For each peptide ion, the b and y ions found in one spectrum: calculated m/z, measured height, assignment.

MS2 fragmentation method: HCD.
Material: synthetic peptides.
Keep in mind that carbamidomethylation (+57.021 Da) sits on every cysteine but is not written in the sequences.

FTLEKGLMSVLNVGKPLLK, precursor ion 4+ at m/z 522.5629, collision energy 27
147.113	13	y1
249.123	25	b2
470.334	10	y4
491.326	15	y9++
533.000	10	y15+++
540.861	7	y10++
576.015	8	y16+++
584.377	25	y11++
613.709	100	y17+++
647.392	65	y18+++
647.713	70	b18+++
649.897	11	y12++
655.450	15	y6
734.950	11	y14++
789.451	6	b7
798.997	6	y15++
868.561	12	y8

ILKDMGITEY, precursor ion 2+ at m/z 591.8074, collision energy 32
182.081	100	y1
227.175	20	b2
311.124	12	y2
355.270	3	b3
412.171	16	y3
436.749	6	b8++
470.297	15	b4
601.338	10	b5
658.359	40	b6
713.317	2	y6
771.443	43	b7
872.491	26	b8
956.439	59	y8
1001.534	17	b9
1069.523	20	y9

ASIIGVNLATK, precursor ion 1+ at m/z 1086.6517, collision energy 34
147.113	9	y1
159.076	4	b2
248.160	31	y2
272.160	39	b3
319.198	41	y3
385.245	23	b4
432.282	53	y4
442.266	41	b5
541.334	24	b6
546.325	100	y5
645.393	24	y6
655.377	26	b7
702.414	73	y7
768.461	43	b8
815.499	39	y8
839.499	6	b9
928.583	7	y9
940.546	3	b10
1015.615	6	y10